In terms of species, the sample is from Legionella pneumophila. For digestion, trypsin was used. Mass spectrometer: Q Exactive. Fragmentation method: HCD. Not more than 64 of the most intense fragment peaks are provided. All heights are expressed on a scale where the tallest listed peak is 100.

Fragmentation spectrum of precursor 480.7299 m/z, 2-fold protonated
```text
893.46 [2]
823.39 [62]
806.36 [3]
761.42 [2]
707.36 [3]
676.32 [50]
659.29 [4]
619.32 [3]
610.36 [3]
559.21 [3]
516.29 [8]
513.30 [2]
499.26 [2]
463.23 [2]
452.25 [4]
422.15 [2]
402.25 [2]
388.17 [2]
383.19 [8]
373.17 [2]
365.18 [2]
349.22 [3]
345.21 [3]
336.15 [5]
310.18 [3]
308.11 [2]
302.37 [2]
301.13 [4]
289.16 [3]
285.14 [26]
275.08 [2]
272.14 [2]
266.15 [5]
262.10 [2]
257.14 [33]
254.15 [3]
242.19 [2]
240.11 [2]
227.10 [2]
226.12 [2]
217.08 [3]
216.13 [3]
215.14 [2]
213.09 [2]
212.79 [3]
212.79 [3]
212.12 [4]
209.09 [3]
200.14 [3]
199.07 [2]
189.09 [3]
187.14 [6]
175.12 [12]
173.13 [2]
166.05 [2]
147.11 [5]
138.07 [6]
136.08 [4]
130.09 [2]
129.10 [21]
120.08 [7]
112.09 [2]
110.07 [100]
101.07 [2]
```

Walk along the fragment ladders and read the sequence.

For the precursor at m/z 480.7299 in charge state 2+, the neutral mass is 959.445 Da.

y series, read from the C-terminus, starting from water plus a proton (19.018):
y1 175.12: +156.10 = R
y2 289.16: +114.04 = N
y3 402.25: +113.09 = L/I
y4 516.29: +114.04 = N
y5 676.32: +160.03 = C(+57.02)
y6 823.39: +147.07 = F
MH+ - last y ion: 137.06 = H

b ions: N-terminus first, starting mass one proton (1.007):
b2 285.14: +284.13 = a mass that would fit F + H
b4 559.21: +274.07 = a mass that would fit C(+57.02) + N
Delta (MH+ - H2O - last b): 383.23 = a stretch that the mass alone does not identify

Matched peptide: HFC[Carbamidomethyl]NINR. Calculated mass: 959.440 Da. Note that the steps do not separate L from I.

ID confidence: near certain
Peak assignments: y1 +R 175.12, y2 +N 289.16, y3 +I 402.25, y4 +N 516.29, y5 +C[Carbamidomethyl] 676.32, y6 +F 823.39, b2 +HF 285.14, b4 +C[Carbamidomethyl]N 559.21, y2-NH3 272.14, y4-NH3 499.26, y5-NH3 659.29, y6-NH3 806.36, a2 257.14, int(C[Carbamidomethyl]N) 275.08, int(FC[Carbamidomethyl]) 308.11, int(C[Carbamidomethyl]NI) 388.17, int(FC[Carbamidomethyl]N) 422.15, imm. H 110.07, imm. R-NH3 112.09, imm. F 120.08